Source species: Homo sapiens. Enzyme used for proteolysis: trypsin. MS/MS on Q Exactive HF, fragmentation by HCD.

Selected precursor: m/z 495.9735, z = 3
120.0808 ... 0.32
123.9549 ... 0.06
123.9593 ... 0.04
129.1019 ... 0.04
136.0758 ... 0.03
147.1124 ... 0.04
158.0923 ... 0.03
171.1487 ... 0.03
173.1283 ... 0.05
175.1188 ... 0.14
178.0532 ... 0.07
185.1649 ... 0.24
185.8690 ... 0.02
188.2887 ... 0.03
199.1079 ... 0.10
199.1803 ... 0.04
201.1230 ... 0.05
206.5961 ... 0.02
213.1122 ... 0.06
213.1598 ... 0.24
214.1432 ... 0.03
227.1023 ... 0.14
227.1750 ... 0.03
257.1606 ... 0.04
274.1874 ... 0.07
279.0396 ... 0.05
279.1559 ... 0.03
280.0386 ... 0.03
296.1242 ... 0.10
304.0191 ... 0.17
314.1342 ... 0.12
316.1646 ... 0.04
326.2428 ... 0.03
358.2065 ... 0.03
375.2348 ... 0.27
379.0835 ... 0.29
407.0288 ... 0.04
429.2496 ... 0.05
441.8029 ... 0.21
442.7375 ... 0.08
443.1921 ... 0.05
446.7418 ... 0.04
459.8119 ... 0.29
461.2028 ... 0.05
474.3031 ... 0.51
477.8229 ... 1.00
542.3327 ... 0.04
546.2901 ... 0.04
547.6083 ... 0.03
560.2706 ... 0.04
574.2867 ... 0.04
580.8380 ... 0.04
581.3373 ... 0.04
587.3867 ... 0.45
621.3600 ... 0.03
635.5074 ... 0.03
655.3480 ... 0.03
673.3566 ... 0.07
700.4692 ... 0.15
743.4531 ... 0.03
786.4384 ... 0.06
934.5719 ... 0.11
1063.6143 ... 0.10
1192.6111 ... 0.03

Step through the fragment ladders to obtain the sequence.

Given a precursor m/z of 495.9735 and a charge of 3+, the neutral mass equals 1484.899 Da.

For the y series, read from the C-terminus and start from water plus a proton (19.018):
y1 175.1188: +156.1010 = R
y2 274.1874: +99.0686 = V
y3 375.2348: +101.0474 = T
y4 474.3031: +99.0683 = V
y5 587.3867: +113.0836 = L/I
y6 700.4692: +113.0825 = L/I
y8 934.5719: +234.1027 = perhaps A + Y, or F + S, or H + P (order unknown)
y9 1063.6143: +129.0424 = E
Interval from the last y ion to the full peptide (MH+): 422.29 = a gap, left open

b series, read from the N-terminus, starting from a proton (1.007):
b2 213.1598: +212.1525 = perhaps L/I + V (order unknown)
b3 326.2428: +113.0830 = L/I
b? 786.4384: +460.1956 = a gap, left open

Between the cleavages of b 326.2428 and y 1063.6143, by the precursor mass: 97.06 = P

So far the sequence reads [212.1525 Da]LPE[234.1027 Da]LLVTVR, with masses in place of the unread parts. Mass does not tell L from I, so L stands for either.

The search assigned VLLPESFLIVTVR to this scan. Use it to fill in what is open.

- VL: calculated 212.152, observed 212.1525
- SF: calculated 234.100, observed 234.1027
Calculated mass 1484.897 Da; observed 1484.899 Da.

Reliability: 99%
Explained peaks:
120.0808,immonium F
158.0923,y1-NH3+
173.1283,VT-CO internal
175.1188,y1+
185.1649,a2+
199.1079,PE-CO internal
199.1803,LL-CO internal
201.1230,VT internal
213.1598,b2+
227.1023,PE internal
227.1750,LL internal
257.1606,y2-NH3+
274.1874,y2+
296.1242,PES-H2O internal
314.1342,PES internal
326.2428,b3+
358.2065,y3-NH3+
375.2348,y3+
461.2028,PESF internal
474.3031,y4+
574.2867,PESFL internal
580.8380,y10++
581.3373,y10++ iso1
587.3867,y5+
621.3600,b6-H2O+
700.4692,y6+
743.4531,prec++
786.4384,b7+
934.5719,y8+
1063.6143,y9+